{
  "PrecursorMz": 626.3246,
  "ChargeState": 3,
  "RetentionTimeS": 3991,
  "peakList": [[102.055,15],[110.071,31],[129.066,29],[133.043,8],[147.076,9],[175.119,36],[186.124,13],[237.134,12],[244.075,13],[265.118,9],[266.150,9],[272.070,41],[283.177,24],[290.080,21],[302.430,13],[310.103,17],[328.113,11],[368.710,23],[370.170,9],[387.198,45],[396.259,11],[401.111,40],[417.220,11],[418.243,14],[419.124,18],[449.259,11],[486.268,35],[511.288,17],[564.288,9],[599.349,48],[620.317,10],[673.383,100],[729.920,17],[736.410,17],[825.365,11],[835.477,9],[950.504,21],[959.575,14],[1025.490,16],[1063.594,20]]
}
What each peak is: 102.055 [a1]; 110.071 [immonium H]; 133.043 [immonium C(cam)]; 175.119 [y1]; 237.134 [VH internal]; 272.070 [b2-H2O]; 283.177 [PK[Carbamidomethyl] internal]; 290.080 [b2]; 368.710 [y6++]; 370.170 [y3-NH3]; 387.198 [y3]; 396.259 [LPK[Carbamidomethyl] internal]; 401.111 [b3-H2O]; 418.243 [y7++]; 419.124 [b3]; 486.268 [y4]; 511.288 [PK[Carbamidomethyl]ID internal]; 599.349 [y5]; 620.317 [p-H2O+++]; 673.383 [y11++]; 729.920 [y12++]; 736.410 [y6]; 835.477 [y7]; 950.504 [y8]; 1063.594 [y9]
Suggested sequence: EC[Carbamidomethyl]ELPK[Carbamidomethyl]IDVHLVPDR
Estimated probability: 75%
Precursor neutral mass: 1875.952 Da

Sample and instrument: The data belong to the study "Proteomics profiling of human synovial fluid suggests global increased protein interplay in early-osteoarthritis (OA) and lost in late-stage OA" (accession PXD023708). Species sampled: Homo sapiens. Experimental condition: material: synovial fluid; clinical group: knee osteoarthritis. The proteins were cleaved with trypsin. Tandem mass spectra were obtained on Q Exactive HF-X by means of HCD fragmentation.